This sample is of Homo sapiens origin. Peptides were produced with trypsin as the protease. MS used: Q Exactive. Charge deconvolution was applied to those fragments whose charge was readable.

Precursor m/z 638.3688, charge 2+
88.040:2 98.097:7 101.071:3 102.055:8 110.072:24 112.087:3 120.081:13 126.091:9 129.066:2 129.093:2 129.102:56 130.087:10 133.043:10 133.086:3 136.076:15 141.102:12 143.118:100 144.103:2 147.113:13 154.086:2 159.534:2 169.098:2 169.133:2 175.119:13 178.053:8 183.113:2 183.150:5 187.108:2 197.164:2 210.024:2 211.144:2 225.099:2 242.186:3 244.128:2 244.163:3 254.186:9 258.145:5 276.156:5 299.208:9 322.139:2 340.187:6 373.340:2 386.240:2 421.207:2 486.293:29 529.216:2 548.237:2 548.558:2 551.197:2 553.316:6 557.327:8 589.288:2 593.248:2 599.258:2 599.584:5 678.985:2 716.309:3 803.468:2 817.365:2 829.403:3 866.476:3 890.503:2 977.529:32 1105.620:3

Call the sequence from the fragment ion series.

Taking the precursor at m/z 638.3688 with its charge of 2+, we get a neutral mass of 1274.723 Da.

In the y series, reading runs from the C-terminus and begins at water plus a proton (19.018):
y1 147.113: +128.095 = K
y2 276.156: +129.043 = E
y4 486.293: +210.137 = a gap, perhaps L/I + P
y5 557.327: +71.034 = A
y7 803.468: +246.141 = a gap, perhaps F + V
y8 890.503: +87.035 = S
y9 977.529: +87.026 = S
y10 1105.620: +128.091 = K
What is left from the last y ion to MH+: 170.11 = L/I with the terminal +57.02

b series, read from the N-terminus, starting from a proton (1.007):
b? 299.208: +298.201 = a gap that this step does not resolve
b? 386.240: +87.032 = S

Combined: (+57.02)-LKSS<gap 246.141>A<gap 210.137>EK. These steps give only the mass of each gap. L = Leu or Ile.

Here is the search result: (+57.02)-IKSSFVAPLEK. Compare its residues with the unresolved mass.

FV weighs 246.137, for the gap of 246.141.
PL weighs 210.137, for the gap of 210.137.
The whole peptide comes to 1274.723 Da, against 1274.723 measured.

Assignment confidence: good, 90%
What each peak is:
  143.118 a1
  129.102 y1-H2O
  977.529 y9
  486.293 y4
  120.081 imm(F)
  147.113 y1
  141.102 internal-AP-CO
  130.087 y1-NH3
  299.208 b2
  102.055 imm(E)
  557.327 y5
  340.187 internal-PLE
  553.316 y10++
  183.150 internal-PL-CO
  258.145 y2-H2O
  276.156 y2
  1105.620 y10
  890.503 y8
  803.468 y7
  386.240 b3
  421.207 internal-SSFV
  211.144 internal-PL
  322.139 internal-SSF
  169.098 internal-AP